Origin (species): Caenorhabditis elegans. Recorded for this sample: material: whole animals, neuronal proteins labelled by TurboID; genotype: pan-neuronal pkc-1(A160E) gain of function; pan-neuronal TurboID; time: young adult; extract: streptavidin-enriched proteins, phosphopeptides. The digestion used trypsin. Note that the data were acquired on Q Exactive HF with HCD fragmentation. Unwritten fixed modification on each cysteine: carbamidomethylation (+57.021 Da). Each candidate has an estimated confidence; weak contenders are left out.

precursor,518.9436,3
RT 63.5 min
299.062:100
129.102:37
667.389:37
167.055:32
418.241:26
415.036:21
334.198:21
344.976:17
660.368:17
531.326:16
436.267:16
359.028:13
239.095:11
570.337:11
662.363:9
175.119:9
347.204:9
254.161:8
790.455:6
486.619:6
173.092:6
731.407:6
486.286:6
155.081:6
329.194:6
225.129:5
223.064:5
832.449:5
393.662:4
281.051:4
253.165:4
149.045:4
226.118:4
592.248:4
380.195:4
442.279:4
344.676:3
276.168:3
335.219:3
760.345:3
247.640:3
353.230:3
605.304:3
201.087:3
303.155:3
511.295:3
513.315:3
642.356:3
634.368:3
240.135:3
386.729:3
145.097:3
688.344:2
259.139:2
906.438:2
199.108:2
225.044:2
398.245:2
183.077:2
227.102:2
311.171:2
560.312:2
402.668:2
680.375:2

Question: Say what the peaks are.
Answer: y1 +R = 175.119; y3 +GP = 329.194; y4 +I = 442.279; y5 +A = 513.315; y6 +G = 570.337; y7 +P = 667.389; y7 2+ = 334.198; y8 2+ +K = 398.245; y10 2+ +PE = 511.295; b2 +RP = 254.161; b3 +V = 353.230; b6 +T(ph)PE = 760.345; b3-H2O = 335.219; b4-H3PO4 = 436.267; b6-H3PO4 = 662.363; b7-H3PO4 = 790.455; b11-NH3 2+ = 605.304; parent-H3PO4 3+ = 486.286; internal PGA = 226.118; parent-H3PO4 3+ iso1 = 486.619

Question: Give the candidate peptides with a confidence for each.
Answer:
* RPVT(ph)PEKPGAIGPR	99%